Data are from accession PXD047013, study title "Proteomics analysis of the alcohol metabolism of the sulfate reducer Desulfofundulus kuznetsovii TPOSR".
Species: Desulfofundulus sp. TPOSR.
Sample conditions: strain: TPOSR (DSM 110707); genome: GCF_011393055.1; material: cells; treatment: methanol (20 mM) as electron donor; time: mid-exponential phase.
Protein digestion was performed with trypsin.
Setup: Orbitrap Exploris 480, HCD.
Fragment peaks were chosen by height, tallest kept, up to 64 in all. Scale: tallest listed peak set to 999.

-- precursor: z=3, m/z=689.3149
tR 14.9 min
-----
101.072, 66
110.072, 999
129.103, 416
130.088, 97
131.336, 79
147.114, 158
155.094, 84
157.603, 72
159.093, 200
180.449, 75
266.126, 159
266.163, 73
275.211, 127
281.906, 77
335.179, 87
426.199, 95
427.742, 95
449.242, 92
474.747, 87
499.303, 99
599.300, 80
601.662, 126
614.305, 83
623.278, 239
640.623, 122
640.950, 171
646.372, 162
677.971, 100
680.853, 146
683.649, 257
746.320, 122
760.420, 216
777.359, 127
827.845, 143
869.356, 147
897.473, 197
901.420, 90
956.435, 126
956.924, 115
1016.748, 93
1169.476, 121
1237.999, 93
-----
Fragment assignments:
ion	m/z
imm(Q)	101.072
imm(H)	110.072
y1-H2O	129.103
y1-NH3	130.088
y1	147.114
imm(W)	159.093
b2	266.126
HK internal	266.163
y2	275.211
y7^2+	449.242
y9^2+	599.300
b5	623.278
y5	646.372
precursor-NH3^3+	683.649
b12^2+	746.320
y6	760.420
b13^2+	827.845
b7	869.356
y7	897.473
y15-NH3^2+	956.435
b9	1169.476
Suggested sequence: HQDELMDNWHNAYHKK
Estimated probability: 90%
Chemical formula: C90H128N28O27S
Error: +0.2 ppm
Share of listed intensity explained: 67%
Measured neutral mass: 2064.923 Da
Specificity: one end was not made by the enzyme